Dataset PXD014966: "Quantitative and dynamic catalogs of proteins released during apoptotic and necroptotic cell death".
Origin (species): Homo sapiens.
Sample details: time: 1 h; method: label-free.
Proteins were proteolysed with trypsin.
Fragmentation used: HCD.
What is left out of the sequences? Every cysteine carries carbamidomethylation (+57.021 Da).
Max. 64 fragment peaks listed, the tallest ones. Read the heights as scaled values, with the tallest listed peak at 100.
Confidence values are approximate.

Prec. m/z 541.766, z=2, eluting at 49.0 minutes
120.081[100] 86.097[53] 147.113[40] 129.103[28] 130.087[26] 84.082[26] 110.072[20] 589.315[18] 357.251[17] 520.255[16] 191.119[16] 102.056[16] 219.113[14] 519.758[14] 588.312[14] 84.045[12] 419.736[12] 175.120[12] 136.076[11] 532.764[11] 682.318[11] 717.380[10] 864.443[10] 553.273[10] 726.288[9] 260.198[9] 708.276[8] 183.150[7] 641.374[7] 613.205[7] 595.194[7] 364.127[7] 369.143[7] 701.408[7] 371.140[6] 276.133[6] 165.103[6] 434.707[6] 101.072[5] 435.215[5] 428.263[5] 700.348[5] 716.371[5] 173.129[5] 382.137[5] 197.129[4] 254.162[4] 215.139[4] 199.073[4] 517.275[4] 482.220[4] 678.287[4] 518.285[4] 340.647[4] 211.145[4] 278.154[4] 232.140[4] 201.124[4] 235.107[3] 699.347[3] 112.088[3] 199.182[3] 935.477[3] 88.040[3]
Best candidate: EDHACIPIK [0.99]
Modified residues: only the fixed ones; Theoretical neutral mass: 1081.5226 Da; From protein: Elongation factor 2 (EEF2, P13639); Neutral mass: 1081.517 Da; Order taken from the database: E1-D2, A4-C5
Interpreted peaks: [(84.05, "imm. E-H2O"), (84.08, "imm. K-NH3"), (86.10, "imm. L/I"), (88.04, "imm. D"), (102.06, "a1"), (110.07, "imm. H"), (129.10, "y1-H2O"), (130.09, "y1-NH3"), (147.11, "y1"), (260.20, "y2"), (357.25, "y3"), (364.13, "b3-H2O"), (382.14, "b3"), (419.74, "y7++"), (482.22, "internal-HACI"), (532.76, "parent-H2O++"), (595.19, "b5-H2O"), (613.21, "b5"), (701.41, "y6"), (708.28, "b6-H2O"), (726.29, "b6"), (935.48, "y8-H2O")]